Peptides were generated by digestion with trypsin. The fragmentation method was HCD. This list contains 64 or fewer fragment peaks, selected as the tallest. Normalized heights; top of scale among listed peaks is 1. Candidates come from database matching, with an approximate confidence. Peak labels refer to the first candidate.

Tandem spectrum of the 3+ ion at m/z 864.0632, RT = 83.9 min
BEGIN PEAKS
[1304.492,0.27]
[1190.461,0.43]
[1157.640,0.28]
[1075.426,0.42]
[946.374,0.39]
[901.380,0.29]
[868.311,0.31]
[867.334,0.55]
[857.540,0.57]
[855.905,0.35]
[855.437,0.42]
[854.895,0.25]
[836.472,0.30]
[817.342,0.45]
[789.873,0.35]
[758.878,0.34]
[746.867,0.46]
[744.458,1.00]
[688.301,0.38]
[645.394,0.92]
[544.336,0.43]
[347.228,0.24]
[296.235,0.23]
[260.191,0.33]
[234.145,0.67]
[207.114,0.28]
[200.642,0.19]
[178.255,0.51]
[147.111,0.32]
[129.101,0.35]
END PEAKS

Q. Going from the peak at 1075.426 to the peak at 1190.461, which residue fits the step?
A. The match is aspartate (D): gap 115.035, residue mass 115.027.

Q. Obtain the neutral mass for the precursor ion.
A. 2589.168 Da; that is (m/z − 1.00728) times 3.

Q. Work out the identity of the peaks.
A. 147.111 is y1 | 544.336 is y5 | 645.394 is y6 | 744.458 is y7 | 857.540 is y8 | 1157.640 is y11 | 688.301 is b6 | 817.342 is b7 | 946.374 is b8 | 1075.426 is b9 | 1190.461 is b10 | 1304.492 is b11 | 867.334 is b15^2 | 129.101 is y1-H2O

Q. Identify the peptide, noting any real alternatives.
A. {"DRTDAEEEEDNEDNALVTGNILK": "high"}